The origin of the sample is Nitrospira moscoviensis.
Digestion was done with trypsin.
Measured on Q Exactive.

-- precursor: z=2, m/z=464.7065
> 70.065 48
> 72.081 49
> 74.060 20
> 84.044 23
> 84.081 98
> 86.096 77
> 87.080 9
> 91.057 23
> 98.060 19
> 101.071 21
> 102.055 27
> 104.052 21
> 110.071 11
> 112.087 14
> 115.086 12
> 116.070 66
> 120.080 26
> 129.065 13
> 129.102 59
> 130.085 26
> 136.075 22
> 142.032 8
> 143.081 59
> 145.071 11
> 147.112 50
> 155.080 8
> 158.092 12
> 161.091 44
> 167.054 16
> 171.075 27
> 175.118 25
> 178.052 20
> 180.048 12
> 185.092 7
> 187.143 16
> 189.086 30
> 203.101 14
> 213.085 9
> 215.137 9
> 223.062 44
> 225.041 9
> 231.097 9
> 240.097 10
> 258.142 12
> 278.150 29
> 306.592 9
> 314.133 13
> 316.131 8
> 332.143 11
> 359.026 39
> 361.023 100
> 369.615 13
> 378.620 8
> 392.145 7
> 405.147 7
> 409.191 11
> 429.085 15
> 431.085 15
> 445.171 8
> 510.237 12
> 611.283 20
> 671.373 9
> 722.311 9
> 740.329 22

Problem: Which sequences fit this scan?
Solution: STETTMMK
Match probability: 0.99
Other possibilities: none in contention

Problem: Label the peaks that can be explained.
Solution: y1 (147.112) | y2 (278.150) | y3 (409.191) | y4 (510.237) | y5 (611.283) | y6 (740.329) | b2 (189.086) | y1-H2O (129.102) | y1-NH3 (130.085) | y6-H2O (722.311) | b2-H2O (171.075) | a2 (161.091) | T immonium (74.060) | E-H2O immonium (84.044) | K-NH3 immonium (84.081) | E immonium (102.055) | M immonium (104.052)

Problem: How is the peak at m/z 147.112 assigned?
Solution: m/z 147.112 is y1: the last residue (K), charge 1+.

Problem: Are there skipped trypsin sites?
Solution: Zero.

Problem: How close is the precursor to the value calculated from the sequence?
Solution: Since the calculated m/z is 464.7094, the error works out to -6.1 ppm.

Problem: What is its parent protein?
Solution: Putative Quercetin 2,3-dioxygenase (NITMOv2_0011, A0A0K2G6A6), residues 2 to 9.